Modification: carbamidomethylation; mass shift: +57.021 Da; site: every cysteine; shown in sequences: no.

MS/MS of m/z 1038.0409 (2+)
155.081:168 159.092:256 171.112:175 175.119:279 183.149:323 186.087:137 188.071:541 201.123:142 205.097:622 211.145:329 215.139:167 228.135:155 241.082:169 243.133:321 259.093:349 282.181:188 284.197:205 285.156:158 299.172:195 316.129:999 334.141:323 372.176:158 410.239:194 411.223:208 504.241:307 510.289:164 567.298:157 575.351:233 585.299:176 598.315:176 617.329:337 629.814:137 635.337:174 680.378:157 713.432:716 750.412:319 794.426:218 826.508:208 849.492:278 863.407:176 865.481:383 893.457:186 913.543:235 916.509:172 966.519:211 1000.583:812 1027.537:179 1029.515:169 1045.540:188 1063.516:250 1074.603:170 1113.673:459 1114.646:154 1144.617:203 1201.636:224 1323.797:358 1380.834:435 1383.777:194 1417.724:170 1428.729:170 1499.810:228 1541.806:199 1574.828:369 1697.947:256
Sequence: LGLSYTPLAEVGLNALEEW, 0.99
From protein: DNA-dependent protein kinase catalytic subunit (PRKDC, P78527)
Residues: 758-776
Measured neutral mass: 2074.067 Da
Stretches of unproven order: L1-G2, S4-Y5, P7-A9, L13-A15, L16-E17
Peak labels: imm(W) at 159.092 | b2 at 171.112 | y1 at 205.097 | internal PLA at 282.181 | b3 at 284.197 | internal GLN at 285.156 | internal LNA at 299.172 | y2-H2O at 316.129 | y2 at 334.141 | internal LEE at 372.176 | internal PLAE at 411.223 | internal PLAEV at 510.289 | b6-H2O at 617.329 | b6 at 635.337 | b9 at 916.509 | b10-H2O at 1027.537 | p-NH3++ at 1029.515 | b10 at 1045.540 | b11 at 1144.617 | b12 at 1201.636 | b15 at 1499.810 | y14 at 1541.806

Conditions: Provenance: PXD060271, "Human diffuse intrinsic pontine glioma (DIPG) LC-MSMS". Sample origin: Homo sapiens. Digestion was done with trypsin. The peptide ions were fragmented by HCD; the mass spectrometer was Q Exactive HF.